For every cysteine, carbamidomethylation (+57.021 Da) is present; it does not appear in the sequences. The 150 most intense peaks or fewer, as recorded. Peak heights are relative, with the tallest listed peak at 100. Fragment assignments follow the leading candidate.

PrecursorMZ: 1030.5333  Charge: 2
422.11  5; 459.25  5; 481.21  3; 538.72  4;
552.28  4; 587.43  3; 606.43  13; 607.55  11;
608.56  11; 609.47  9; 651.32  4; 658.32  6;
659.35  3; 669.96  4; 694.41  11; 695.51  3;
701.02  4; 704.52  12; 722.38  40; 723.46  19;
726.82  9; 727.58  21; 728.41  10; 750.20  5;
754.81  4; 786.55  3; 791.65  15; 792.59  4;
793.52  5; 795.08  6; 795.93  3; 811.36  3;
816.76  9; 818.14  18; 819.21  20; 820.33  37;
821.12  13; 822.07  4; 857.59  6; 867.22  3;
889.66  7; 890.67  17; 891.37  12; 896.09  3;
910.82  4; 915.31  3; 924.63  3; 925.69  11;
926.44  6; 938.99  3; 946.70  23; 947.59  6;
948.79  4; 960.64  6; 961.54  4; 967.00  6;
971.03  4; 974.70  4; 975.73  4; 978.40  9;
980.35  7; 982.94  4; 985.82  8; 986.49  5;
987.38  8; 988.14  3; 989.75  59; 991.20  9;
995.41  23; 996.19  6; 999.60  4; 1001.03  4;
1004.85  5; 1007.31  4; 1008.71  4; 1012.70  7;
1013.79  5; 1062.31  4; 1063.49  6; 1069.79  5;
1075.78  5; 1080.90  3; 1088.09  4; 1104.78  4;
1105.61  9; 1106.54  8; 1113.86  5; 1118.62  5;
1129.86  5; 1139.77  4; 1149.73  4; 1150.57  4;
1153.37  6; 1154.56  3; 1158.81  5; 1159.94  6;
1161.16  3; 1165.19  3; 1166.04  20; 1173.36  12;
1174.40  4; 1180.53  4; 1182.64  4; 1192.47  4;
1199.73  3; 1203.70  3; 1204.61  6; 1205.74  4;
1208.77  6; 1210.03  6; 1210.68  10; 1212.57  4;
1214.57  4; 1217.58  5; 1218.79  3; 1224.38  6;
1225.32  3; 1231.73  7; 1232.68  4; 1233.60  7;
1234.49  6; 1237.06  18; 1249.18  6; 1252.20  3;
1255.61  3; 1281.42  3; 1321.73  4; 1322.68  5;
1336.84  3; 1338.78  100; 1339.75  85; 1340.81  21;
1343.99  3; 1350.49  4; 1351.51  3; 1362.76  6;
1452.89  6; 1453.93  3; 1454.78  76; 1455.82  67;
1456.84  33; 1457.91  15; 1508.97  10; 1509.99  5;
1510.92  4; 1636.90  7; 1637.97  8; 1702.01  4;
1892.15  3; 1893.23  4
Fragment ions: y12 1338.78 | y12 13C 1339.75 | b9 722.38 | y19 2+ 946.70 | y20 2+ 995.41 | y16 2+ or b10 819.21 | b9 13C 723.46 | b9-H2O 704.52 | a9 694.41 | y14 1508.97 | y13 2+ 726.82 | y16 13C 1637.97 | y16 1636.90 | y8 857.59 | y6 658.32 | y4 459.25 | y14 13C 1509.99 | b7 552.28 | b6 481.21 | y7 786.55 | b13 1203.70 | y5 587.43
Sequence: APPSAGAGIPQQQAQAQVQGR
Confidence: 0.99
PTMs: none; Formula: C86H142N30O29; Theoretical neutral mass: 2059.0559 Da; Precursor error: -1.9 ppm; Share of listed intensity explained: 28%; Backbone bonds with an ion: 12 of 20; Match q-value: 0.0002; Neutral mass: 2059.052 Da; Order not fixed by the main ion series: P3-A5, P10-Q13, V18-R21

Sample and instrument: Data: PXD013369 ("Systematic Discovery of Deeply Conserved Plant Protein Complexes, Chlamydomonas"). Taxon: Chlamydomonas reinhardtii. Cleavage enzyme: trypsin. Low-resolution MS/MS; allow 0.5 m/z on fragment masses.